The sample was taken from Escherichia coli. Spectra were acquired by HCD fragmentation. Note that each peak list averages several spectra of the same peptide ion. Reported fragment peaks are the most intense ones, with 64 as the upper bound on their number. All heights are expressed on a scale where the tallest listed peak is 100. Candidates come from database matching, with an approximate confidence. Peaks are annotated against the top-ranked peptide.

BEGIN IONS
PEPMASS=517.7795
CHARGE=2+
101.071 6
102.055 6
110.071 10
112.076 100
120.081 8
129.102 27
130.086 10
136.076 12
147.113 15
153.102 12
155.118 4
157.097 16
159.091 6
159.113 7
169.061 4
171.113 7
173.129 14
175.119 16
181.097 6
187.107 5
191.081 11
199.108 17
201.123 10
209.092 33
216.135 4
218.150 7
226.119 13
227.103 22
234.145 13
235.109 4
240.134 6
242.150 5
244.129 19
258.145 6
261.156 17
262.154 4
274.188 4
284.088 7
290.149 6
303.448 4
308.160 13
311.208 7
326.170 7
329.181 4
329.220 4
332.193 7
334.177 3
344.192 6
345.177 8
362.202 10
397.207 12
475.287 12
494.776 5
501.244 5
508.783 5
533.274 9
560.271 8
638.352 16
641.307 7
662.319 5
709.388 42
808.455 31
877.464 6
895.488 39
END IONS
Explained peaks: immonium Q (101.071), a1+ (112.076), y1-H2O+ (129.102), y1-NH3+ (130.086), immonium Y (136.076), y1+ (147.113), int. SV-CO (159.113), int. VA (171.113), int. SV (187.107), a2+ (199.108), b2-H2O+ (209.092), y2-H2O+ (216.135), b2+ (227.103), y2+ (234.145), int. AY (235.109), int. SVA-H2O (240.134), int. LQ (242.150), int. SVA (258.145), b3-H2O+ (308.160), b3+ (326.170), int. LQS (329.181), int. VAY (334.177), y3-H2O+ (344.192), y3-NH3+ (345.177), y3+ (362.202), b4+ (397.207), y4+ (475.287), b5+ (560.271), y5+ (638.352), y6+ (709.388), y7+ (808.455), y8+ (895.488)
Candidates, best first:
#1 (+42.01)-PSVAYLQSK [very high]
Mods: acetylation on the N-terminus
Monoisotopic mass: 1033.5444 Da
Share of listed intensity explained: 66%
Organism: Escherichia coli